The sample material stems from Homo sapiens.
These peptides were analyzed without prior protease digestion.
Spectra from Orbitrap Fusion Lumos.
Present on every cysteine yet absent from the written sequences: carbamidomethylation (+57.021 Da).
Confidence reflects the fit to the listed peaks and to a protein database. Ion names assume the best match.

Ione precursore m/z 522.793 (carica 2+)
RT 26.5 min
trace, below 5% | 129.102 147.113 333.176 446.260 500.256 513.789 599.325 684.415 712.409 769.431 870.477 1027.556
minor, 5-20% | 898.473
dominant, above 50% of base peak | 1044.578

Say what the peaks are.
y1 +K = 147.11; y3 +GE = 333.18; y4 +L = 446.26; b4 = 500.26; b5 +V = 599.33; b6 +L = 712.41; b7 +G = 769.43; b8 +E = 898.47; y1-H2O = 129.10; a6 = 684.42; a8 = 870.48; precursor-H2O^2 = 513.79; precursor = 1044.58

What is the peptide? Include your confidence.
RTQNVLGEK
Confidence in the match: 0.99